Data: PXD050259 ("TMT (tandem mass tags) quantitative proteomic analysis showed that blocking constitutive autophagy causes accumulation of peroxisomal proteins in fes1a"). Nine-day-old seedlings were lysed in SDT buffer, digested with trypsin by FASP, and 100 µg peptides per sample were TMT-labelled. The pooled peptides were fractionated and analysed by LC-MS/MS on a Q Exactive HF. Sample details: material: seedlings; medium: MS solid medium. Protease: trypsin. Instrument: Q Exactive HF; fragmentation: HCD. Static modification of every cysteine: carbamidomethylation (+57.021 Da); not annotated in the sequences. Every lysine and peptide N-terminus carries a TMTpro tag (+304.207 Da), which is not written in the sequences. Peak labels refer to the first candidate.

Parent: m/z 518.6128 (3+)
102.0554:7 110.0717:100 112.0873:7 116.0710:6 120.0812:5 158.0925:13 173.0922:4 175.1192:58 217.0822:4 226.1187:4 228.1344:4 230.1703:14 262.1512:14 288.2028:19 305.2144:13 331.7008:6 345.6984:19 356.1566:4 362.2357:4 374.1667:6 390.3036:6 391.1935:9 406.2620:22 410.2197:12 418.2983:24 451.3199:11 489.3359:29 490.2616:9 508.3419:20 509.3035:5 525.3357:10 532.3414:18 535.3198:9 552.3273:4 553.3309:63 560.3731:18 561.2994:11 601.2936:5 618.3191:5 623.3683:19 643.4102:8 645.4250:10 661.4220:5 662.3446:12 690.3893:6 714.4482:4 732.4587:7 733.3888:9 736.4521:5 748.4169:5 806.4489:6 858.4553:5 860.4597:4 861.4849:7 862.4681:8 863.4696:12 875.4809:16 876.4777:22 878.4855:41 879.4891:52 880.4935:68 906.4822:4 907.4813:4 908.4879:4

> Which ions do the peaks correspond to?
* 175.12 = y1+ +R
* 262.15 = y2+ +S
* 391.19 = y3+ +E
* 490.26 = y4+ +V
* 561.30 = y5+ +A
* 662.34 = y6+ +T
* 733.39 = y7+ +A
* 418.30 = b1+ +L
* 489.34 = b2+ +A
* 560.37 = b3+ +A
* 661.42 = b4+ +T
* 158.09 = y1-NH3+
* 374.17 = y3-NH3+
* 643.41 = b4-H2O+
* 390.30 = a1+
* 102.06 = imm(E)
* 112.09 = imm(R-NH3)
* 305.21 = tag ion

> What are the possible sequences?
LAATCATAVESR
Confidence: almost certain, 99%

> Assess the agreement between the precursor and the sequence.
Taking 518.6141 as the calculated m/z, the error equals -2.4 ppm.

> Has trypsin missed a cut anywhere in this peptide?
No missed cleavages.

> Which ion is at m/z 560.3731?
At m/z 560.3731 the ion is b3+, which denotes the first 3 residues (LAA), charge 1+.

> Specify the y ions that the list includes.
y1, y2, y3, y4, y5, y6 and y7.